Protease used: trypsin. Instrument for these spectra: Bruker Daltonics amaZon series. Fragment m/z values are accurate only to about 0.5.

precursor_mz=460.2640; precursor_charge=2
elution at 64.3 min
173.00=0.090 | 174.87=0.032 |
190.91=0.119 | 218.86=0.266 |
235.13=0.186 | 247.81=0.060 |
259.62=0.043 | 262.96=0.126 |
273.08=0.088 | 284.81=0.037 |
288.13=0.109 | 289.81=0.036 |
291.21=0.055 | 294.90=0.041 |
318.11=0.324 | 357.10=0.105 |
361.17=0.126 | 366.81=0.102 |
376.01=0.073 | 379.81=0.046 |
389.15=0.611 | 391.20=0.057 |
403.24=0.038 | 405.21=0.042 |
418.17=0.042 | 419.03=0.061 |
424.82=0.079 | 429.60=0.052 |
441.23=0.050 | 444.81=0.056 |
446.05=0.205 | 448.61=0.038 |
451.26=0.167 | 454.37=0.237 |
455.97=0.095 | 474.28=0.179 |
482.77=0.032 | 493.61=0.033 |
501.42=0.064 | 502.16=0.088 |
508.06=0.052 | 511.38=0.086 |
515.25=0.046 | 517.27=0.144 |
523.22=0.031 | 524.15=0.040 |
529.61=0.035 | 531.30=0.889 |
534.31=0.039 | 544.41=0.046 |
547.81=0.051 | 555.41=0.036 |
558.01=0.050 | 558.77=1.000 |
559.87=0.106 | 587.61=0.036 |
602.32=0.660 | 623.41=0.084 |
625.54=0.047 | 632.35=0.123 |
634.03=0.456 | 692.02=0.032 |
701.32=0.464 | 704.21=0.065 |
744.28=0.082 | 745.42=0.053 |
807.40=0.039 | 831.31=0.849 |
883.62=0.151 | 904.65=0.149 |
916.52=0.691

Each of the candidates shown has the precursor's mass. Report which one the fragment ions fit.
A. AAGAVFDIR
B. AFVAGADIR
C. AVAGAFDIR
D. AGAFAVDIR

AFVAGADIR, option B. For the b and y ions, the match counts are 9 for A, 15 for B, 7 for C and 10 for D.

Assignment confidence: 99%
Explained peaks: 288.13 -> y2; 403.24 -> y3; 474.28 -> y4; 531.30 -> y5; 602.32 -> y6; 701.32 -> y7; 218.86 -> b2; 318.11 -> b3; 389.15 -> b4; 446.05 -> b5; 517.27 -> b6; 632.35 -> b7; 190.91 -> a2; 361.17 -> a4; 451.26 -> precursor-H2O++